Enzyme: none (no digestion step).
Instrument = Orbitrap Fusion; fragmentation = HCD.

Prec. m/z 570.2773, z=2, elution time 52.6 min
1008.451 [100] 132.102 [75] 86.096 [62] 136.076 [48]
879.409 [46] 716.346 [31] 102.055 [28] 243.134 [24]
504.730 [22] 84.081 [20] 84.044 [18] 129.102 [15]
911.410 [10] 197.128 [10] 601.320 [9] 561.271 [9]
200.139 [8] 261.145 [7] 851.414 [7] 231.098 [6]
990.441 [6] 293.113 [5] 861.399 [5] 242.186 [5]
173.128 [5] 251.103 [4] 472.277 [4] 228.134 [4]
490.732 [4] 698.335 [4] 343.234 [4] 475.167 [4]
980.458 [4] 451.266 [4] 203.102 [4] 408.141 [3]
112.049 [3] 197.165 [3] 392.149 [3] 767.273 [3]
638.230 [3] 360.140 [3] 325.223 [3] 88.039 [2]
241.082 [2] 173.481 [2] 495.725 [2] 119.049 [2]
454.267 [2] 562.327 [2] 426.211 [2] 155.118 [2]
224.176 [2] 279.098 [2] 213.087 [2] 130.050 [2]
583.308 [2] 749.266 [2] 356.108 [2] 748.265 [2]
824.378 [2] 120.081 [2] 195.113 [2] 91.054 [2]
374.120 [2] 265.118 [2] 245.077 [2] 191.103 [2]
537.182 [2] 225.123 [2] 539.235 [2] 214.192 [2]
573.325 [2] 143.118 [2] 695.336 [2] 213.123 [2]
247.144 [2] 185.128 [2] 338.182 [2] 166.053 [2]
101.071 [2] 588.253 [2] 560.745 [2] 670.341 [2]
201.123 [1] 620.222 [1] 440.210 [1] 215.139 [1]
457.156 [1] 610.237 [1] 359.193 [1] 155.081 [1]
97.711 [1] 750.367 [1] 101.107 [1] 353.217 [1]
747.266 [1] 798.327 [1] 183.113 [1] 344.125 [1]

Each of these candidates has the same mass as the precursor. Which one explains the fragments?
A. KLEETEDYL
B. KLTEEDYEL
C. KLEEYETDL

Chosen: B (KLTEEDYEL). Count of matched b and y ions: 6 for A, 12 for B and 4 for C.

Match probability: 99%
Interpreted peaks: y1 at 132.10, y2 at 261.15, y4 at 539.24, b2 at 242.19, b3 at 343.23, b4 at 472.28, b5 at 601.32, b6 at 716.35, b7 at 879.41, b7++ at 440.21, b8 at 1008.45, b8++ at 504.73, y2-H2O at 243.13, b2-H2O at 224.18, b3-H2O at 325.22, b4-H2O at 454.27, b5-H2O at 583.31, b6-H2O at 698.34, b7-H2O at 861.40, b8-H2O at 990.44, b8-H2O++ at 495.73, a1 at 101.11, a2 at 214.19, a5 at 573.33, a7 at 851.41, a8 at 980.46, precursor-H2O++ at 561.27, int LT-H2O at 197.13, int TE-CO at 203.10, int TE-H2O at 213.09, int LT at 215.14, int TE at 231.10, int ED at 245.08, int DY-CO at 251.10, int YE-CO at 265.12, int DY at 279.10, int YE at 293.11, int EED-H2O at 356.11, int TEE at 360.14, int EED at 374.12, int EDY at 408.14, int TEED at 475.17, int EEDY at 537.18, E-H2O immonium at 84.04, K-NH3 immonium at 84.08, L/I immonium at 86.10, D immonium at 88.04, E immonium at 102.06, Y immonium at 136.08